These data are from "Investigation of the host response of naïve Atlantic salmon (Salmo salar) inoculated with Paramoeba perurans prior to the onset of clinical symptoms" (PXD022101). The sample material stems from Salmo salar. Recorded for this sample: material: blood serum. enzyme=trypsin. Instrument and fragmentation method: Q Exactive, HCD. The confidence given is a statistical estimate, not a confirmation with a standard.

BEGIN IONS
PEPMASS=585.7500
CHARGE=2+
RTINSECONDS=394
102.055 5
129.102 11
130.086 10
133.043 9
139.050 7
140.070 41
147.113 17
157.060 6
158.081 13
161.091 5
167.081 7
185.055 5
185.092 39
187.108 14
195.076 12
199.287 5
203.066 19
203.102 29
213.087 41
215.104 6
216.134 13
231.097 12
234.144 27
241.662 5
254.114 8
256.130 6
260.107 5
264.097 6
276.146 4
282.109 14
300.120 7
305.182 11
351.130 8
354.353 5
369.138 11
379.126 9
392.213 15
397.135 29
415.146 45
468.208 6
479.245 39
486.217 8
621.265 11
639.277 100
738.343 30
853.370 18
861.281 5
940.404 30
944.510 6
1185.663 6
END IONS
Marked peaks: 639.28 is y6; 415.15 is b4-H2O; 213.09 is b2-H2O; 479.25 is y5; 940.40 is y9; 738.34 is y7; 203.10 is a2; 234.14 is y2; 203.07 is int(SD); 853.37 is y8; 147.11 is y1; 392.21 is y4; 187.11 is int(DV-CO); 216.13 is y2-H2O; 231.10 is b2; 129.10 is y1-H2O; 621.27 is y6-H2O; 305.18 is y3; 130.09 is y1-NH3; 133.04 is Imm-C(cam); 300.12 is b3-H2O; 215.10 is int(DV); 185.06 is int(SD-H2O); 102.06 is a1; 260.11 is int(VC(cam))
Matches: {"ETSDVC(cam)SSASK": "99%"}
Elemental formula: C44H75N13O22S; Calculated mass: 1169.4870 Da; Error: -1.4 ppm; Share of listed intensity explained: 66%; Measured neutral mass: 1169.485 Da; Order not fixed by the main ion series: E1-T2